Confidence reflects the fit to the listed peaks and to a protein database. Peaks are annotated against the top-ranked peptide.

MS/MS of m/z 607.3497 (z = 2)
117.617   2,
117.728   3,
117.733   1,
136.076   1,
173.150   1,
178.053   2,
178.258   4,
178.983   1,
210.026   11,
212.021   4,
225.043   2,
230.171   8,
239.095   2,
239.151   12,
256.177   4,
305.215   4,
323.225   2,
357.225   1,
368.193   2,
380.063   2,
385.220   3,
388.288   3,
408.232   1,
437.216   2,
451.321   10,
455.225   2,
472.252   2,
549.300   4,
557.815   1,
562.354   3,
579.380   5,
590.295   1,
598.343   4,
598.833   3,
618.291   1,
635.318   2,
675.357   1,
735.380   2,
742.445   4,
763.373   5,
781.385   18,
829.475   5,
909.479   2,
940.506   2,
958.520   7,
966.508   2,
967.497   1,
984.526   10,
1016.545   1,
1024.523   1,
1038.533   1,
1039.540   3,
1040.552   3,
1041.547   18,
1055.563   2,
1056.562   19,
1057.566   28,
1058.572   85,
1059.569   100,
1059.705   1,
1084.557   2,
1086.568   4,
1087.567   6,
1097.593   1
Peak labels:
| m/z | ion |
|---|---|
| 451.321 | y1 +K[TMTpro] |
| 579.380 | y2 +Q |
| 742.445 | y3 +Y |
| 829.475 | y4 +S |
| 958.520 | y5 +E |
| 557.815 | y6++ +R |
| 256.177 | b2 +VR |
| 385.220 | b3 +E |
| 472.252 | b4 +S |
| 635.318 | b5 +Y |
| 763.373 | b6 +Q |
| 562.354 | y2-NH3 |
| 940.506 | y5-H2O |
| 1097.593 | y6-NH3 |
| 549.300 | y6-NH3++ |
| 239.151 | b2-NH3 |
| 368.193 | b3-NH3 |
| 455.225 | b4-NH3 |
| 618.291 | b5-NH3 |
| 357.225 | a3 |
| 735.380 | a6 |
| 598.343 | prec-H2O++ |
| 598.833 | prec-NH3++ |
| 136.076 | Imm-Y |
| 305.215 | cleaved tag |
Proposed peptides:
1. VRESYQK[TMTpro] | near certain, 99%
Molecular formula: C47[13C]7H89N13[15N]2O16
Precursor mass error: +5.0 ppm
Matched intensity: 20%
Source protein: NAD(P) transhydrogenase, mitochondrial (Nnt, Q61941)
Residues: 1080-1086
Protein's organism: Mus musculus
Neutral mass: 1212.685 Da

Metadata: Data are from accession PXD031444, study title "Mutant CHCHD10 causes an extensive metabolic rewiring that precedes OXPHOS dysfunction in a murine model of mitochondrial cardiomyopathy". Source species: Mus musculus. Sample details: material: heart. The digesting enzyme was trypsin. Fragmentation: HCD; instrument: Orbitrap Fusion Lumos.